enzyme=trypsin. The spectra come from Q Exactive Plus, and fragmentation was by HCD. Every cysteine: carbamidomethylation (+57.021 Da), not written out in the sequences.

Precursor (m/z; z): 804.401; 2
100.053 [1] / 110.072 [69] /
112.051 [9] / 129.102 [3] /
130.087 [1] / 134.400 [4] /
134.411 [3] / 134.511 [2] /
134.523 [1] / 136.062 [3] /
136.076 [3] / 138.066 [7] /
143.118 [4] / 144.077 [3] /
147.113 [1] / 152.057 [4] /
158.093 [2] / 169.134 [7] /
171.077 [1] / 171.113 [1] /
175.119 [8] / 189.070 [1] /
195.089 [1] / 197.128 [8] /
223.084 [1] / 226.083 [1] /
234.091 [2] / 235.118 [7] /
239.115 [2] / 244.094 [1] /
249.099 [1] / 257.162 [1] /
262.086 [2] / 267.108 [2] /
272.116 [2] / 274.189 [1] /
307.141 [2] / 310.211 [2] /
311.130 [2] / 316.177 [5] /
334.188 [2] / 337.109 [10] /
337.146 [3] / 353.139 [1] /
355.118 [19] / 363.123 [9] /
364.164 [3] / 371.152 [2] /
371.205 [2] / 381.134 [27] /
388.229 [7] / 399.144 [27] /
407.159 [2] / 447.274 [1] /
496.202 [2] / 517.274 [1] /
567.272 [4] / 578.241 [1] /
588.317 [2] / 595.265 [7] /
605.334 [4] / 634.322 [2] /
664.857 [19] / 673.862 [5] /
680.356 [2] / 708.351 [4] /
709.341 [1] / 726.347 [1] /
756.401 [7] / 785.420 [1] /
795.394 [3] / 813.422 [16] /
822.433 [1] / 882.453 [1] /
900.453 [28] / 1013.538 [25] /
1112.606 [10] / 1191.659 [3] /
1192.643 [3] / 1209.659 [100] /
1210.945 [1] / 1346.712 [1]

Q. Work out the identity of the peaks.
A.
| m/z | ion |
|---|---|
| 110.07 | Imm-H |
| 158.09 | y1-NH3 |
| 169.13 | internal PV-CO |
| 175.12 | y1 |
| 197.13 | internal PV |
| 226.08 | internal EN-H2O |
| 234.09 | a2 |
| 235.12 | internal HP |
| 239.12 | internal TH |
| 244.09 | internal EN |
| 257.16 | y2-NH3 |
| 262.09 | b2 |
| 274.19 | y2 |
| 310.21 | internal PVL |
| 334.19 | internal HPV |
| 371.15 | a3 |
| 371.21 | y3-NH3 |
| 381.13 | b3-H2O |
| 388.23 | y3 |
| 399.14 | b3 |
| 447.27 | internal HPVL |
| 496.20 | b4 |
| 517.27 | y4 |
| 567.27 | a5 |
| 588.32 | y5 |
| 595.27 | b5 |
| 605.33 | y12(2+) |
| 664.86 | y13-H2O(2+) |
| 673.86 | y13(2+) |
| 680.36 | a6 |
| 708.35 | b6 |
| 756.40 | y7 |
| 813.42 | y8 |
| 900.45 | y9 |
| 1013.54 | y10 |
| 1112.61 | y11 |
| 1191.66 | y12-H2O |
| 1192.64 | y12-NH3 |
| 1209.66 | y12 |
| 1346.71 | y13 |

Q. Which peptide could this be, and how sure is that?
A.
- CTHPVLSGPAAENVR, 99%

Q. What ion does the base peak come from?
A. mz=1209.659; ion=y12; description=the last 12 residues (PVLSGPAAENVR), charge 1+

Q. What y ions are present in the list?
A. y1, y2, y3, y4, y5, y7, y8, y9, y10, y11, y12 and y13.

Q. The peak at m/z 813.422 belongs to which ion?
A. m/z 813.422: y8, the last 8 residues (GPAAENVR), charge 1+.